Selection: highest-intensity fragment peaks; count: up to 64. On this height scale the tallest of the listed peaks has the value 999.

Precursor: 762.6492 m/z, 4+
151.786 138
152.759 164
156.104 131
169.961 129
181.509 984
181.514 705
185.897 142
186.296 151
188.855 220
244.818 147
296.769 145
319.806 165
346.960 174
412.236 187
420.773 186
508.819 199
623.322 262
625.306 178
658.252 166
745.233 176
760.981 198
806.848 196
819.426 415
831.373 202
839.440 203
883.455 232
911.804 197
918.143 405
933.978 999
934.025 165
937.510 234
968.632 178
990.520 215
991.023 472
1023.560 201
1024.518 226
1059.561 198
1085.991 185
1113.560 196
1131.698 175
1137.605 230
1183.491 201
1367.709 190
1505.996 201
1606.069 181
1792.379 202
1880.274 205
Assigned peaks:
- y5, 625.306
- y7, 839.440
- y9, 1024.518
- y10, 1137.605
- y14++, 819.426
- y15++, 883.455
- y16++, 933.978
- y17++, 990.520
- b9, 937.510
- y17++ isotope, 991.023
Interpretation: QAVPVTNLNMITQLC[Carbamidomethyl]NLLNATITDHPR (0.90)
Modified residues: carbamidomethylation on C15
Molecular formula: C130H219N39O41S2
Mass error: -0.5 ppm
Intensity explained: 29%
Bond coverage: 9 of 26
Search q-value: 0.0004
Measured neutral mass: 3046.568 Da
Stretches of unproven order: Q1-N9, L14-L17, N19-A20, T21-I22, T23-R27

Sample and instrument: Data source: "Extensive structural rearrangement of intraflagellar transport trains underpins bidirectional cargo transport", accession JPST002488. The sample was prepared from Chlamydomonas reinhardtii. Sample details: strain: CC-4422 (dhc1b-3, mt+); genotype: dhc1b-3 temperature-sensitive dynein-2 heavy chain mutant; material: cilia; treatment: 34 °C for 10 hours, in situ DSSO cross-linking; medium: Tris-acetate-phosphate (TAP); extract: DSSO cross-linked peptides, size exclusion chromatography fraction; fraction: SEC A4. Proteolysis was carried out with trypsin. MS instrument: Orbitrap Eclipse.